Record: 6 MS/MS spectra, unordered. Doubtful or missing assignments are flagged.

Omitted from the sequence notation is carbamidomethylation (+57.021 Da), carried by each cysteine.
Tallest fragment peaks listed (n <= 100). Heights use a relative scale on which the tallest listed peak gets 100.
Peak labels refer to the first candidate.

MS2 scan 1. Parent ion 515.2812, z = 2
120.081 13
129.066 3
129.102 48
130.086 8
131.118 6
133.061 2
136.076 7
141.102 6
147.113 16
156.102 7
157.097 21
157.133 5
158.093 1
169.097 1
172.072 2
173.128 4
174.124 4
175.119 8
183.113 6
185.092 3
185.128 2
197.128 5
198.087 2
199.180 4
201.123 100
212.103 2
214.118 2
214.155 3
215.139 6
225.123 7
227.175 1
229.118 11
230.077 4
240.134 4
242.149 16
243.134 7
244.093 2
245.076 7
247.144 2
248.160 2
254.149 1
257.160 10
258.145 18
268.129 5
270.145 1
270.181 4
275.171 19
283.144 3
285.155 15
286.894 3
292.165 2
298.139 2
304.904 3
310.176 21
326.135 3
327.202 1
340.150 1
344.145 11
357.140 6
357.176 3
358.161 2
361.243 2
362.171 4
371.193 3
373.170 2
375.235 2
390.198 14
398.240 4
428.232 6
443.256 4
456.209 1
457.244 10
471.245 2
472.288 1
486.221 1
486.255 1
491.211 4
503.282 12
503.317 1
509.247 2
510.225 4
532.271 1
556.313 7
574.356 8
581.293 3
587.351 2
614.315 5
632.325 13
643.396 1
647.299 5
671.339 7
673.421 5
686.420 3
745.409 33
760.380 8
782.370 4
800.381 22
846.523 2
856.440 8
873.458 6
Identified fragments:
y1 +K	147.11
y2 +Q	275.17
y3 +D	390.20
y4 +I	503.28
y5 +E	632.33
y6 +L	745.41
b1 +(+43.01)-L	157.10
b2 +Q	285.16
b3 +L	398.24
y1-NH3	130.09
y2-NH3	258.15
y3-NH3	373.17
y4-NH3	486.26
y5-H2O	614.32
y7-NH3	856.44
y7-H2O²⁺	428.23
b2-NH3	268.13
a1	129.10
a2	257.16
internal EID-H2O	340.15
internal IDQ	357.18
internal EID	358.16
internal QLE	371.19
internal LEID	471.25
internal EIDQ	486.22
Best candidate: (+43.01)-LQLEIDQK
Chance of being right: 0.90
Theoretical neutral mass: 1028.5502 Da; Share of listed intensity explained: 37%

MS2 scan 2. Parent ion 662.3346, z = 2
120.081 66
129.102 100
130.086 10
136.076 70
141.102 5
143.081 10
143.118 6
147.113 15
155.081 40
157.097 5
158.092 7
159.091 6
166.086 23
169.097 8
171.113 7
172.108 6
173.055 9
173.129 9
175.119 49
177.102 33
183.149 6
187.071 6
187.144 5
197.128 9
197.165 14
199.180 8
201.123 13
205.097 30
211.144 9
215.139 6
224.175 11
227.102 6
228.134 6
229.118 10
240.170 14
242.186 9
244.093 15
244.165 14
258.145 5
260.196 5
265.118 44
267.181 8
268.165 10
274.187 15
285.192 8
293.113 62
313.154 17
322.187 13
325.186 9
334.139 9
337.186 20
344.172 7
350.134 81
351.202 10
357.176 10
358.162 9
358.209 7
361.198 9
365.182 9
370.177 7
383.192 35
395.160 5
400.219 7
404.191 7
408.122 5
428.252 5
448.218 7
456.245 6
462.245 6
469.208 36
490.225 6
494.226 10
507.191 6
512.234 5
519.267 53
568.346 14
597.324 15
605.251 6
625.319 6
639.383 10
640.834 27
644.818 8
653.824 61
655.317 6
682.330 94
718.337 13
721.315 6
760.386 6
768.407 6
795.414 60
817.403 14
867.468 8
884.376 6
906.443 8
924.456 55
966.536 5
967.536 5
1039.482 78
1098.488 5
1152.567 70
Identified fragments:
y1 +R	175.12
y2 +W	361.20
y3 +T	462.25
y4 +G	519.27
y5 +Y	682.33
y6 +L	795.41
y7 +E	924.46
y8 +D	1039.48
y9 +L	1152.57
b1 +(+43.01)-K	172.11
b2 +L	285.19
b3 +D	400.22
y1-NH3	158.09
y2-NH3	344.17
y7-H2O	906.44
b2-H2O	267.18
b2-NH3	268.17
b3-NH3	383.19
b4-NH3	512.23
b5-NH3	625.32
prec-NH3²⁺	653.82
internal LDE	358.16
immonium Y	136.08
immonium W	159.09
Best candidate: (+43.01)-KLDELYGTWR
Chance of being right: 0.90
Theoretical neutral mass: 1322.6619 Da; Share of listed intensity explained: 40%

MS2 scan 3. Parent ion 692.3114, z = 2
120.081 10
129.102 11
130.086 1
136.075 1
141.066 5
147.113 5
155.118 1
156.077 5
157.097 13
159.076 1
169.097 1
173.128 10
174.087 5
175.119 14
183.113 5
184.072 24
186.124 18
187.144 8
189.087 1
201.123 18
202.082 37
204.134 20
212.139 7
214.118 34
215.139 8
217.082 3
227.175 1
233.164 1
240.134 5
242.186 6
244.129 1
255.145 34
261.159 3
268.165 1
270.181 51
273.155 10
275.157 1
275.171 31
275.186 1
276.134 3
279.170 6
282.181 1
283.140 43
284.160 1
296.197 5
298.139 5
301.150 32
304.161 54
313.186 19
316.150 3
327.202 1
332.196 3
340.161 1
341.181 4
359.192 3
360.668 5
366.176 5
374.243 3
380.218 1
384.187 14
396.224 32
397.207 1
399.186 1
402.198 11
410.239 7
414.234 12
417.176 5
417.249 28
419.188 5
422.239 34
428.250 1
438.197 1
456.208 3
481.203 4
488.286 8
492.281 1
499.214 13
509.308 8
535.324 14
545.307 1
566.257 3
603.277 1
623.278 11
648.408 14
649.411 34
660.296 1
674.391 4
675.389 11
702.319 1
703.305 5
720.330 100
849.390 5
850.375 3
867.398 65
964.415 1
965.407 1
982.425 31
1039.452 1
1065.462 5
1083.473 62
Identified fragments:
y1 +R	175.12
y2 +E	304.16
y3 +D	419.19
y4 +F	566.26
y5 +G	623.28
y6 +P	720.33
y6²⁺	360.67
y7 +F	867.40
y8 +D	982.43
y9 +T	1083.47
b2 +(+43.01)-GT	202.08
b3 +V	301.15
b4 +T	402.20
y6-H2O	702.32
y6-NH3	703.31
y7-H2O	849.39
y7-NH3	850.38
y8-H2O	964.42
y8-NH3	965.41
y9-H2O	1065.46
b2-H2O	184.07
b3-H2O	283.14
b4-H2O	384.19
b5-H2O	499.21
a2	174.09
a3	273.16
internal TV-CO	173.13
internal TV-H2O	183.11
internal TD-CO	189.09
internal TV	201.12
internal TD	217.08
internal VTD-H2O	298.14
internal VTD	316.15
internal DFPG	417.18
immonium F	120.08
Best candidate: (+43.01)-GTVTDFPGFDER
Chance of being right: 0.85
Theoretical neutral mass: 1382.6103 Da; Share of listed intensity explained: 53%

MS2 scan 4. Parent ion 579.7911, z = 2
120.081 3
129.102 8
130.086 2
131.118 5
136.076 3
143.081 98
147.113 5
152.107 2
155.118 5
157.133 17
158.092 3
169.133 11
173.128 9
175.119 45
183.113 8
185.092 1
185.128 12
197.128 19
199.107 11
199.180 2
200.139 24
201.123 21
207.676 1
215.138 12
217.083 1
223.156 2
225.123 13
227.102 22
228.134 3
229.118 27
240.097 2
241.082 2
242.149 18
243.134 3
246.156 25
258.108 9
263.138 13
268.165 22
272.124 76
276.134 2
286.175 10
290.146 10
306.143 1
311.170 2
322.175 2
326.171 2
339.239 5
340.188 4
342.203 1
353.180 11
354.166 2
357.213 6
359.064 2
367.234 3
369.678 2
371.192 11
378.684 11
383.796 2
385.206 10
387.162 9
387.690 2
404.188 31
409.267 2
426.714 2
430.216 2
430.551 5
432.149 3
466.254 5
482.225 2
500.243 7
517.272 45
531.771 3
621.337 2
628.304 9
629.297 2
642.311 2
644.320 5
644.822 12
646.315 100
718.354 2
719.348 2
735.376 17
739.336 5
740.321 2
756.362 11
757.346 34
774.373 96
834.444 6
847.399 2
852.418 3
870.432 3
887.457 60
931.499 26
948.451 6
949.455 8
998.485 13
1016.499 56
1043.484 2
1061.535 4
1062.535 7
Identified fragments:
y1 +R	175.12
y2 +D	290.15
y3 +N	404.19
y4 +L	517.27
y5 +E	646.32
y6 +Q	774.37
y6²⁺	387.69
y7 +L	887.46
y8 +E	1016.50
b1 +(+43.01)-V	143.08
b2 +E	272.12
b3 +L	385.21
b5 +QE	642.31
y1-NH3	158.09
y3-NH3	387.16
y4-NH3	500.24
y5-H2O	628.30
y6-H2O	756.36
y6-NH3	757.35
y6-H2O²⁺	378.68
y7-NH3	870.43
y8-H2O	998.49
a3	357.21
internal LN-CO	200.14
internal EL-CO	215.14
internal EL-H2O	225.12
internal LN	228.13
internal QE-H2O	240.10
internal LQ	242.15
internal EL	243.13
internal QE	258.11
internal ELQ-H2O	353.18
internal ELQ	371.19
Best candidate: (+43.01)-VELQELNDR
Chance of being right: 0.85
Theoretical neutral mass: 1157.5677 Da; Share of listed intensity explained: 66%

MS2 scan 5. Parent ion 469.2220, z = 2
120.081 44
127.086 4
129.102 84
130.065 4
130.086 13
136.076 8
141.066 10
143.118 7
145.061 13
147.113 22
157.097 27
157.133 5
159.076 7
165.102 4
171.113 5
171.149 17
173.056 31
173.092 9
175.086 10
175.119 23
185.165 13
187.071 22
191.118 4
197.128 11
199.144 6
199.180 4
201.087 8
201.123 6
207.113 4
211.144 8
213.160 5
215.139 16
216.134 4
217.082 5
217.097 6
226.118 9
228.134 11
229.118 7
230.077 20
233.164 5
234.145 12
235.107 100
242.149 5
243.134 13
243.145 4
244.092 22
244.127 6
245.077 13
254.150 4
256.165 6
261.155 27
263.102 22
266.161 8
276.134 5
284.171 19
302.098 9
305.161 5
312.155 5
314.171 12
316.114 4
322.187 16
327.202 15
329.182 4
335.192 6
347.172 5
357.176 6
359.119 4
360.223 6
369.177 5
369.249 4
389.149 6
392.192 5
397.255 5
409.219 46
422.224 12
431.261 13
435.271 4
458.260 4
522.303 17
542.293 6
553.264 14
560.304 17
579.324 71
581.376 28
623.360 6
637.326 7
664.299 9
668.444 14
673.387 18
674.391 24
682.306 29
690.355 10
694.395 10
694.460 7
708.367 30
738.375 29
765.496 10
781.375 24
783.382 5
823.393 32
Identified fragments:
y1 +R	175.12
y2 +F	322.19
y3 +S	409.22
y4 +I	522.30
y5 +G	579.32
y6 +E	708.37
y7 +D	823.39
b2 +(+43.01)-AD	230.08
b3 +E	359.12
y2-NH3	305.16
y3-NH3	392.19
y6-H2O	690.36
internal DEG	302.10
immonium F	120.08
Best candidate: (+43.01)-ADEGISFR
Chance of being right: 0.85
Theoretical neutral mass: 936.4301 Da; Share of listed intensity explained: 24%

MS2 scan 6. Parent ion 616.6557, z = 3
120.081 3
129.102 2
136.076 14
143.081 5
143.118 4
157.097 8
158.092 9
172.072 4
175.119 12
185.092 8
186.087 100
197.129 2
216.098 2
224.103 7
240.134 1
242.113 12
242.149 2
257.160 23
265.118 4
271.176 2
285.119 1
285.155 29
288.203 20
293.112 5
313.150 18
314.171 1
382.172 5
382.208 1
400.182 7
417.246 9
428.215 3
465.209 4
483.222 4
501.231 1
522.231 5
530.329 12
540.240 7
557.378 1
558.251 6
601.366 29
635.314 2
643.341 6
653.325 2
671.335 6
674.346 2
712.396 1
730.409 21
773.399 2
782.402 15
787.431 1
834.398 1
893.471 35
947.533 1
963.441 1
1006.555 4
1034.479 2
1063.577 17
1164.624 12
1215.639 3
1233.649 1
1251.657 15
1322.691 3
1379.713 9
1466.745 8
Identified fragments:
y1 +R	175.12
y2 +L	288.20
y3 +E	417.25
y4 +L	530.33
y5 +A	601.37
y6 +E	730.41
y7 +Y	893.47
y8 +I	1006.56
y9 +G	1063.58
y10 +T	1164.62
y11 +S	1251.66
y12 +A	1322.69
y13 +G	1379.71
y14 +S	1466.75
y15²⁺ +P	782.40
b2 +(+43.01)-AA	186.09
b3 +V	285.16
b4 +P	382.21
y2-NH3	271.18
y6-H2O	712.40
y11-H2O	1233.65
y15-H2O²⁺	773.40
a2	158.09
a3	257.16
internal PS-CO	157.10
internal PS	185.09
internal VP	197.13
internal SGA	216.10
internal PSG-H2O	224.10
internal PSG	242.11
internal YE-CO	265.12
internal YE	293.11
internal PSGA	313.15
internal EAL	314.17
internal PSGAS	400.18
internal PSGAST	501.23
immonium Y	136.08
Best candidate: (+43.01)-AAVPSGASTGIYEALELR
Chance of being right: 0.75

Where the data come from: The sample was obtained from Homo sapiens. Experimental condition: strain: LX-2; material: hepatic stellate cells (live-cell labeling); comparison: 20 µM DP-PT probe versus 20 µM DP-PT probe plus 100 µM DP. Digest: trypsin. Data were collected with HCD fragmentation on Q Exactive.